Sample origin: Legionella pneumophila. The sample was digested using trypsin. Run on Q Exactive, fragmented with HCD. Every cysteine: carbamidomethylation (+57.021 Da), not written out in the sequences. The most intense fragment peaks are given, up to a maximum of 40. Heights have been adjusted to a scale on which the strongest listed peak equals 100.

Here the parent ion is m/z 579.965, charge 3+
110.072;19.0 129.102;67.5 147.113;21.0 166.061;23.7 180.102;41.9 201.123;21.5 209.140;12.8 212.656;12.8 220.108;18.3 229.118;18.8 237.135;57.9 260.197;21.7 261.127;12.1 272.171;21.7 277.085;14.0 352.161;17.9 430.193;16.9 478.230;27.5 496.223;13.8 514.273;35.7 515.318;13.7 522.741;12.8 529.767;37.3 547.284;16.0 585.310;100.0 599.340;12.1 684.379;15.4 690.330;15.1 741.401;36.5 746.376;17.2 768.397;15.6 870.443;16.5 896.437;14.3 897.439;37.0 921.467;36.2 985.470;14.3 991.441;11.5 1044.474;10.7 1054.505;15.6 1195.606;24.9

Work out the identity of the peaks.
{"a2": 201.12, "b2": 229.12, "y2": 272.17, "internal DGKE": 430.19, "y4": 514.27, "y5": 585.31, "y6": 684.38, "y7": 741.40, "y14-H2O(2+)": 746.38, "y8": 870.44, "y9": 985.47, "b10": 1054.51, "y11": 1195.61}

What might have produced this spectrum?
#1 IDGKEPLDEGVANQPR	confident

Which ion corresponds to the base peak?
m/z 585.310 corresponds to y5, i.e. the last 5 residues (ANQPR), charge 1+.

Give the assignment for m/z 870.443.
m/z 870.443, ion y8, the last 8 residues (EGVANQPR), charge 1+.

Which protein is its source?
SPOR domain-containing protein (O6C86_03200, A0AAP3HC78), residues 2 to 17 (other genes whose proteins hold it: 3).

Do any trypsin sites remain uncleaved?
No cut occurred after K4, so the count is 1.